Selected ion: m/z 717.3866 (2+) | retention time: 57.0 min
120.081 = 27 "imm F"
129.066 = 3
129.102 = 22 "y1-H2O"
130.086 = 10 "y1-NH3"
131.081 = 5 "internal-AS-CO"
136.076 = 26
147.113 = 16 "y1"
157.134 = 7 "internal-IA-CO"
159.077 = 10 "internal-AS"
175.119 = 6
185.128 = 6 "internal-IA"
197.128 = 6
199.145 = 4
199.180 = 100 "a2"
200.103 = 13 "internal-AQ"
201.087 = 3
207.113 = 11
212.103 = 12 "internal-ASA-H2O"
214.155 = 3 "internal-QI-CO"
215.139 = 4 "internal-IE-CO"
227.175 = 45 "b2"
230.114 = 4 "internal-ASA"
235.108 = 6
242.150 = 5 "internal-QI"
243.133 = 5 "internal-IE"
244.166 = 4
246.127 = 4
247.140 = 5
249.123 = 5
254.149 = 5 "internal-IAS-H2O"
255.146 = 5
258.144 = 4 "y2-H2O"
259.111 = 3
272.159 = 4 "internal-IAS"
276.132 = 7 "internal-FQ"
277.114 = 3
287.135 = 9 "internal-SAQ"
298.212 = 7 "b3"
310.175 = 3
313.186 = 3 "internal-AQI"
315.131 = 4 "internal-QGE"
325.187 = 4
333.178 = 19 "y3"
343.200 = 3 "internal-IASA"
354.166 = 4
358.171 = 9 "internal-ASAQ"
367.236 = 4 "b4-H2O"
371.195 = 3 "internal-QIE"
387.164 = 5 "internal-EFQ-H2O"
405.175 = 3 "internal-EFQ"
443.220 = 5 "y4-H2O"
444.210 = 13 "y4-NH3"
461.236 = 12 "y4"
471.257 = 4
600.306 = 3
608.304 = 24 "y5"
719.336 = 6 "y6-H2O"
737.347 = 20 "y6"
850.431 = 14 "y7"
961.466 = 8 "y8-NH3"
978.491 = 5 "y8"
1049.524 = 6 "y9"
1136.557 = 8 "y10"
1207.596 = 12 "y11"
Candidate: LIASAQIEFQGEK - near certain, 99%
Formula: C64H104N16O21 | Bond coverage: 10 of 12 | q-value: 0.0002 | Order not shown by the fragments: G11-E12

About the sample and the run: The analysed material came from Treponema denticola ATCC 35405. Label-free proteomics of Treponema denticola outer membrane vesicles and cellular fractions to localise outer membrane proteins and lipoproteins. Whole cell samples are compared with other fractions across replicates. The protein sample was treated with trypsin for digestion. Acquired on Q Exactive.